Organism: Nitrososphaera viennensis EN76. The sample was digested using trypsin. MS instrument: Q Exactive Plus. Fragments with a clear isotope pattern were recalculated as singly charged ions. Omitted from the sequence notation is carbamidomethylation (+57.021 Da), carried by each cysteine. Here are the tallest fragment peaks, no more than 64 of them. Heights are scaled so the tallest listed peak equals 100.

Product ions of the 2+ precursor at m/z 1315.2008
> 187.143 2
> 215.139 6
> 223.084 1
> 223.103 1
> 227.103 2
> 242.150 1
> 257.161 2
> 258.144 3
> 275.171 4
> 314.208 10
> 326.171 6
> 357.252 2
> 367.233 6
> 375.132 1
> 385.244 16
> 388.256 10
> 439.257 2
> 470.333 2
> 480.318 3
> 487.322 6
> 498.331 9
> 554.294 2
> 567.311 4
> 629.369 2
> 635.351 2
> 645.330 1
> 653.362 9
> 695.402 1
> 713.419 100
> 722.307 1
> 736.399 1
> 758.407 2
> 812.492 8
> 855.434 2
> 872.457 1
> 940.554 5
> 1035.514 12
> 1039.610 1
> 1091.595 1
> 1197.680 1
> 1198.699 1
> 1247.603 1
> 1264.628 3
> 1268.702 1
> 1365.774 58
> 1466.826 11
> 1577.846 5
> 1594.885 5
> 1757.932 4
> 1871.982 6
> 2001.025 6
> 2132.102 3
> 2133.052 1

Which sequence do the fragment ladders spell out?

The precursor ion (m/z 1315.2008, charge 2+) has a neutral mass of 2628.387 Da.

y ladder, starting at 19.018 for water plus a proton, read from the C-terminus:
y2 275.171: +256.153 = maybe K + Q; order not shown
y3 388.256: +113.085 = L/I
y4 487.322: +99.066 = V
y6 713.419: +226.097 = maybe E + P; order not shown
y7 812.492: +99.073 = V
y8 940.554: +128.062 = Q
y9 1039.610: +99.056 = V
y11 1197.680: +158.070 = maybe A + S, or G + T; order not shown
y12 1268.702: +71.022 = A
y13 1365.774: +97.072 = P
y14 1466.826: +101.052 = T
y15 1594.885: +128.059 = Q
y16 1757.932: +163.047 = Y
y17 1871.982: +114.050 = N
y18 2001.025: +129.043 = E
Subtract the last y ion from the whole peptide (MH+): 628.37 = a gap (residues unknown)

In the b series, reading runs from the N-terminus and begins at a proton (1.007):
b2 215.139: +214.132 = maybe L/I + T; order not shown
b3 314.208: +99.069 = V
b4 385.244: +71.036 = A
b5 498.331: +113.087 = L/I
b6 629.369: +131.038 = M
b7 758.407: +129.038 = E
b8 872.457: +114.050 = N
b9 1035.514: +163.057 = Y
b11 1264.628: +229.114 = maybe Q + T; order not shown

So far the sequence reads <gap 214.132>VALMENYQTPA<gap 158.070>VQV<gap 226.097>VL<gap 256.153>, with masses in place of the unread parts. I and L are not distinguished.

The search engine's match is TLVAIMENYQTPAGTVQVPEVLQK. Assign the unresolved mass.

The gap of 214.132 is TL, calculated 214.132.
The gap of 158.070 is GT, calculated 158.069.
The gap of 226.097 is PE, calculated 226.095.
The gap of 256.153 is QK, calculated 256.154.
Calculated mass 2628.383 Da; observed 2628.387 Da.

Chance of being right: 0.99
Fragment matches: 275.171 y2 | 388.256 y3 | 487.322 y4 | 713.419 y6 | 812.492 y7 | 940.554 y8 | 1039.610 y9 | 1197.680 y11 | 1268.702 y12 | 1365.774 y13 | 1466.826 y14 | 1594.885 y15 | 1757.932 y16 | 1871.982 y17 | 2001.025 y18 | 2132.102 y19 | 215.139 b2 | 314.208 b3 | 385.244 b4 | 498.331 b5 | 629.369 b6 | 758.407 b7 | 872.457 b8 | 1035.514 b9 | 1264.628 b11 | 257.161 y2-H2O | 258.144 y2-NH3 | 695.402 y6-H2O | 1577.846 y15-NH3 | 367.233 b4-H2O | 480.318 b5-H2O | 855.434 b8-NH3 | 1247.603 b11-NH3 | 187.143 a2 | 357.252 a4 | 470.333 a5 | 227.103 PE internal | 242.150 LQ internal | 326.171 VPE internal | 375.132 MEN internal | 439.257 PEVL internal | 554.294 PAGTVQ internal | 567.311 PEVLQ internal